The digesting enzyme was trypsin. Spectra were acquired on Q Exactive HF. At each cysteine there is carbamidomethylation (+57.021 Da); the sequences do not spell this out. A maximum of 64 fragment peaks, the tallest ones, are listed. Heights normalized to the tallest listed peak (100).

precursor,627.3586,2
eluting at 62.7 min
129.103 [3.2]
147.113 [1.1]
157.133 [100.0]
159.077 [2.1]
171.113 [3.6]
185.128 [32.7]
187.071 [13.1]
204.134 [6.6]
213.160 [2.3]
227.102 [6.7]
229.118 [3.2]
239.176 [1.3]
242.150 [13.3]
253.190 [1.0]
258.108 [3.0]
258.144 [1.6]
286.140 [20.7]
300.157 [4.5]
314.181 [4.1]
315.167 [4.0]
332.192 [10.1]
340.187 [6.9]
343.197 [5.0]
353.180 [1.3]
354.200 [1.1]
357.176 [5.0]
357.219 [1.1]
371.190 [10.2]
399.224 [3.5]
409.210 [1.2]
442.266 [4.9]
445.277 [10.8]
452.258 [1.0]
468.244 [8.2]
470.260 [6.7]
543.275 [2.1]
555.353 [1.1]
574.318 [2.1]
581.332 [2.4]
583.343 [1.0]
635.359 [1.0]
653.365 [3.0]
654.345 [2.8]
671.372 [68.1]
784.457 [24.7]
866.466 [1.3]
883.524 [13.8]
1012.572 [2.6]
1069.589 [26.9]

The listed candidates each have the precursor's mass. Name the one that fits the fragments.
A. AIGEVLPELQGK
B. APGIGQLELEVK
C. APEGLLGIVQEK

A (AIGEVLPELQGK).

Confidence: 0.99
Annotation: [(129.103, "y1-H2O+"), (147.113, "y1+"), (157.133, "a2+"), (159.077, "int. GE-CO"), (171.113, "int. IG"), (185.128, "b2+"), (187.071, "int. GE"), (204.134, "y2+"), (213.160, "int. VL"), (227.102, "int. PE"), (229.118, "int. EV"), (242.150, "b3+"), (286.140, "int. GEV"), (300.157, "int. IGE"), (314.181, "y3-H2O+"), (315.167, "y3-NH3+"), (332.192, "y3+"), (340.187, "int. LPE"), (343.197, "a4+"), (353.180, "b4-H2O+"), (371.190, "b4+"), (399.224, "int. IGEV"), (442.266, "y8++"), (445.277, "y4+"), (468.244, "int. PELQ"), (470.260, "b5+"), (555.353, "a6+"), (574.318, "y5+"), (583.343, "b6+"), (653.365, "y6-H2O+"), (654.345, "y6-NH3+"), (671.372, "y6+"), (784.457, "y7+"), (883.524, "y8+"), (1012.572, "y9+"), (1069.589, "y10+")]